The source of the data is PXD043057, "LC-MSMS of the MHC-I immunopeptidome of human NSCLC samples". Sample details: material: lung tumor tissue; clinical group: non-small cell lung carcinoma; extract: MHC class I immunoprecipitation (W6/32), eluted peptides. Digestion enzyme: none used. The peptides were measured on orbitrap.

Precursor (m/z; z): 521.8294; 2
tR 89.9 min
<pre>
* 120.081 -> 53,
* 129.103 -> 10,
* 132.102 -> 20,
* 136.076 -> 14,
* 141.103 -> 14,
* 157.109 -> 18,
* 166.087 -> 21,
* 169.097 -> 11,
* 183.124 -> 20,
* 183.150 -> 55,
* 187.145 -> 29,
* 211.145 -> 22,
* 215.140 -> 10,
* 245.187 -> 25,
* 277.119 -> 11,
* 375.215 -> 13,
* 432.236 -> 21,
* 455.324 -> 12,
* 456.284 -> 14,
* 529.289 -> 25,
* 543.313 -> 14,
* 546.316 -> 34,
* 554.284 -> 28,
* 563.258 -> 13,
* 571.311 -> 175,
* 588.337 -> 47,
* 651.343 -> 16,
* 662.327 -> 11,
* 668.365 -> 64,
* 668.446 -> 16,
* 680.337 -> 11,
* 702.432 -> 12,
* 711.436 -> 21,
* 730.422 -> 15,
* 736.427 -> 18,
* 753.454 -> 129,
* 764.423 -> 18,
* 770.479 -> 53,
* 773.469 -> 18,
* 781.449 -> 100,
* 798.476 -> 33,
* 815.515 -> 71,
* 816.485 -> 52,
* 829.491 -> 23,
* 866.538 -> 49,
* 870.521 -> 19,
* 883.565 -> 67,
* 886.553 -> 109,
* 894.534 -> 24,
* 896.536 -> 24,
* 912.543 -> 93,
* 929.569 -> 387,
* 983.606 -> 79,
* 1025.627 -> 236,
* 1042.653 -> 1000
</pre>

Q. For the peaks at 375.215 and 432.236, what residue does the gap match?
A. A difference of 57.021 is observed; it matches glycine (G), residue mass 57.021.

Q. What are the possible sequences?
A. RAFGRPILL
Certainty: confident
Other candidates: none found

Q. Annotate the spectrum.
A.
- y1, 132.102
- y2, 245.187
- y4, 455.324
- y6, 668.446
- y7, 815.515
- y8, 886.553
- b3, 375.215
- b4, 432.236
- b5, 588.337
- b7, 798.476
- b8²⁺, 456.284
- b5-NH3, 571.311
- b6-NH3, 668.365
- b7-NH3, 781.449
- b8-NH3, 894.534
- a7, 770.479
- precursor, 1042.653
- imm. F, 120.081